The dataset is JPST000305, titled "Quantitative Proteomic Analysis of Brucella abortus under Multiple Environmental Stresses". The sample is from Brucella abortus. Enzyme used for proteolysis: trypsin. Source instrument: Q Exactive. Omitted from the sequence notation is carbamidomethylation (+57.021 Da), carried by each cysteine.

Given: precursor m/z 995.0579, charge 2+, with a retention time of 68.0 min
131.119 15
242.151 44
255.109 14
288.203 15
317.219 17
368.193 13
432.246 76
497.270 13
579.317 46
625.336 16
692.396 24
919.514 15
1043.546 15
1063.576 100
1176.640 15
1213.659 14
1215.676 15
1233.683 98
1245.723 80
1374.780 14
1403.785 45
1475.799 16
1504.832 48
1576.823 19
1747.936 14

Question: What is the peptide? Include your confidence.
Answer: IQGSVTGLGIGSQVLFN(deam)GIK (99%)

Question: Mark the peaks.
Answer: {"317.219": "y3 +GIK", "432.246": "y4 +N(deam)", "579.317": "y5 +F", "692.396": "y6 +L", "919.514": "y8 +QV", "1063.576": "y10 +GS", "1176.640": "y11 +I", "1233.683": "y12 +G", "1403.785": "y14 +GL", "1504.832": "y15 +T", "1747.936": "y18 +GSV", "242.151": "b2 +IQ", "1215.676": "y12-H2O", "368.193": "b4-H2O", "625.336": "b7-H2O"}

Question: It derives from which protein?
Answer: ABC transporter, periplasmic substrate-binding protein (BruAb1_1026, Q57DA8), residues 44 to 63.

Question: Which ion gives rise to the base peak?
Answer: m/z 1063.576 is due to y10, that is, the last 10 residues (GSQVLFNGIK), charge 1+.